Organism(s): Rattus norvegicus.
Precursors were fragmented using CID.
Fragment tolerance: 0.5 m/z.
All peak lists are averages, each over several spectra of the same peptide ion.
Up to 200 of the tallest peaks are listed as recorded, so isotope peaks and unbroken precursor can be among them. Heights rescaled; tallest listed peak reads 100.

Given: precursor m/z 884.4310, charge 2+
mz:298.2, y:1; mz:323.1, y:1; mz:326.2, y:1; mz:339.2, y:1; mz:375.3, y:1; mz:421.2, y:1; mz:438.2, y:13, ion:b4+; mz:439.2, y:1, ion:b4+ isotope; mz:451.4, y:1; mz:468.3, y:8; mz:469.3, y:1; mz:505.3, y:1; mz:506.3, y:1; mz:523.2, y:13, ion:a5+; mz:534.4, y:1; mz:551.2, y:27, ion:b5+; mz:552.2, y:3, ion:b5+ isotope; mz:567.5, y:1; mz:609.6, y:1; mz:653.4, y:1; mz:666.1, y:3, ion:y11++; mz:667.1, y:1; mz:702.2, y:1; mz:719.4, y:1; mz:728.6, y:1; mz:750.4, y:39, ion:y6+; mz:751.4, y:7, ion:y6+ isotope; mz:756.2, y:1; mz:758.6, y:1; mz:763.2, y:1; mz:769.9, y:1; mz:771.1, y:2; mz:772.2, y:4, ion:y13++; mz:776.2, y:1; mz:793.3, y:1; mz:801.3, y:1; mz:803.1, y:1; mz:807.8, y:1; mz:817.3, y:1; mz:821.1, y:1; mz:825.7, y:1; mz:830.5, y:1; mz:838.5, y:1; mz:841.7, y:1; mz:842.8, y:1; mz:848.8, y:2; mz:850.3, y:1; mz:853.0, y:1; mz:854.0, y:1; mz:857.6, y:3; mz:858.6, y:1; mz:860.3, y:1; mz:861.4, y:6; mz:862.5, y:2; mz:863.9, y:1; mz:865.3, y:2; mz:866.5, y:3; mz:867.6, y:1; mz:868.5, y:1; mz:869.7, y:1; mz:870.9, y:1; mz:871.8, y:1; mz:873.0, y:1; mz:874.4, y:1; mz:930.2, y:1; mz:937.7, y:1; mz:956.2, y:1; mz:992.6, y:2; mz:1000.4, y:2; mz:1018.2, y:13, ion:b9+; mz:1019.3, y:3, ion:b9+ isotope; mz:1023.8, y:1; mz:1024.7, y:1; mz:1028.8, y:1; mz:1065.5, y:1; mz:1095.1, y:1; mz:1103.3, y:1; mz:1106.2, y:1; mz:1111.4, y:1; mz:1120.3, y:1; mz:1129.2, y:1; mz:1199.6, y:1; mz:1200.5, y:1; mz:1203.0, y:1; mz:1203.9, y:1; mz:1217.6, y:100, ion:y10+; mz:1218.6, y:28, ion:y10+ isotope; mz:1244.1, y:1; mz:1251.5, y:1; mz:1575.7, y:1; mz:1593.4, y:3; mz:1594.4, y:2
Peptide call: Q(pyro)NPDIPQLEPSDYLR
Conf.: 99%
Mods: cyclisation to pyroglutamate on Q1
Explained intensity: 77%
Bonds covered: 4 of 14
Protein's organism: Rattus norvegicus